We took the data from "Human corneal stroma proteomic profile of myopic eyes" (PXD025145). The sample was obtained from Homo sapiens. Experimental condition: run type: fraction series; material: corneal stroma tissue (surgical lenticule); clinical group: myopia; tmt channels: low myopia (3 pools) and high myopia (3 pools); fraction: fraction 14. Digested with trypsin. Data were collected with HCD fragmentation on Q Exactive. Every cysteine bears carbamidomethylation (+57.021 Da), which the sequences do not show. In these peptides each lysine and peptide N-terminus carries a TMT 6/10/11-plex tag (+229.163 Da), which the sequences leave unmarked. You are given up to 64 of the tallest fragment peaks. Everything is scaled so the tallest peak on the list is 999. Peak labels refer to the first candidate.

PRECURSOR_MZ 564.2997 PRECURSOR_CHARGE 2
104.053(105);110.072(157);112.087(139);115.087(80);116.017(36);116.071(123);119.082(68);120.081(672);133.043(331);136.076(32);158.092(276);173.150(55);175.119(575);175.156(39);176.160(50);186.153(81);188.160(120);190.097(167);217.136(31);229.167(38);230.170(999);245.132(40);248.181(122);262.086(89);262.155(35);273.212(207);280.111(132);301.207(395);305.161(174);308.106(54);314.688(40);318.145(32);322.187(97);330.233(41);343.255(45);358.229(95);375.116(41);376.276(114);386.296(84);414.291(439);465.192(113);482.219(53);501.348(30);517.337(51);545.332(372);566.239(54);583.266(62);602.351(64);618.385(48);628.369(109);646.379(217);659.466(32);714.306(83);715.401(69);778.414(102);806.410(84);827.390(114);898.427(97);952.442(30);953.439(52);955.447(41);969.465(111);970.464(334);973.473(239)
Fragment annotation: 104.05: immonium M, 112.09: immonium R-NH3, 120.08: immonium F, 133.04: immonium C(cam), 158.09: y1-NH3, 175.12: y1, 217.14: internal-LM-CO, 230.17: intact tag, 245.13: internal-LM, 262.09: internal-TC, 273.21: a1, 280.11: internal-CF-CO, 301.21: b1, 305.16: y2-NH3, 308.11: internal-CF, 322.19: y2, 386.30: a2, 414.29: b2, 465.19: y3-NH3, 482.22: y3, 517.34: a3, 545.33: b3, 566.24: y4-NH3, 583.27: y4, 618.39: a4, 628.37: b4-H2O, 646.38: b4, 714.31: y5, 778.41: a5, 806.41: b5, 827.39: y6
Matches: {"ALMTCFR": "very high, 99%"}
Modified residues: only the fixed ones; Calculated monoisotopic mass: 1126.5830 Da; Precursor mass error: +1.6 ppm; Matched intensity: 70%; Bond coverage: 6 of 6; Protein match: Keratocan (KERA, O60938); Protein positions: 339-345